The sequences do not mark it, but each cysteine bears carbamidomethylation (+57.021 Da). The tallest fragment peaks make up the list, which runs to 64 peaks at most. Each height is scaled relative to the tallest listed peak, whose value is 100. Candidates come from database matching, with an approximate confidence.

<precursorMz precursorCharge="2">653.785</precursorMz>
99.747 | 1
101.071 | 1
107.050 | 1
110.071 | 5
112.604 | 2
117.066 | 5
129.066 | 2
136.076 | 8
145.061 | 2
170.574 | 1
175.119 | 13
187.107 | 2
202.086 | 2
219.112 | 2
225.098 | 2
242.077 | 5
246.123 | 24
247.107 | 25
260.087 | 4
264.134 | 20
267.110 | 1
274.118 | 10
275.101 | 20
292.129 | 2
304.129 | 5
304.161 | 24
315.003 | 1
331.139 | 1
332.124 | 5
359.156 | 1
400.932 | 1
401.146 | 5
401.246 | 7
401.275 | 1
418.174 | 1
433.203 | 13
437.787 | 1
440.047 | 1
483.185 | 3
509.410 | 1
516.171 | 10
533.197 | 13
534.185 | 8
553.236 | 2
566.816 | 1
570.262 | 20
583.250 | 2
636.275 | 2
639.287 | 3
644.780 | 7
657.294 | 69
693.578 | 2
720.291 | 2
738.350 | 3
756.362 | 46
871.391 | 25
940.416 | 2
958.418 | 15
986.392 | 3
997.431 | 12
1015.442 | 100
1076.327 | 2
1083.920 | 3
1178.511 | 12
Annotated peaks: y(1) +R = 175.12 | y(2) +E = 304.16 | y(3) +E = 433.20 | y(4) +H = 570.26 | y(5) +S = 657.29 | y(6) +V = 756.36 | y(7) +D = 871.39 | y(8) +S = 958.42 | y(9) +G = 1015.44 | y(10) +Y = 1178.51 | b(2) +QY = 292.13 | y(4)-NH3 = 553.24 | y(5)-H2O = 639.29 | y(6)-H2O = 738.35 | y(8)-H2O = 940.42 | y(9)-H2O = 997.43 | b(2)-H2O = 274.12 | b(2)-NH3 = 275.10 | b(3)-H2O = 331.14 | b(3)-NH3 = 332.12 | b(4)-H2O = 418.17 | b(5)-H2O = 533.20 | b(5)-NH3 = 534.19 | b(9)-NH3 = 986.39 | a(1) = 101.07 | a(2) = 264.13 | precursor-H2O++ = 644.78 | int. GS-CO = 117.07 | int. GS = 145.06 | int. VS = 187.11 | int. SH = 225.10 | int. GSD-H2O = 242.08 | int. GSD = 260.09 | int. HE = 267.11 | int. GSDV = 359.16 | int. SHEE = 483.19 | imm(H) = 110.07 | imm(Y) = 136.08
Potential peptides: {"QYGSDVSHEER": "99%"}
Mods: none; Elemental formula: C53H79N17O22; Monoisotopic mass: 1305.5586 Da; Share of listed intensity explained: 82%; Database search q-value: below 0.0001; From protein: Dynein light chain (A0A3Q0KUT2); Protein positions: 61-71; Taxon: Schistosoma mansoni; Observed mass: 1305.555 Da

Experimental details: The biological source of the sample is Schistosoma mansoni. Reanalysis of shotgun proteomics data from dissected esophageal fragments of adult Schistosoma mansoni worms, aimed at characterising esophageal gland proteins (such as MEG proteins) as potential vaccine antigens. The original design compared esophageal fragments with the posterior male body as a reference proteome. Cleaved with trypsin. Note that the instrument was Q Exactive HF.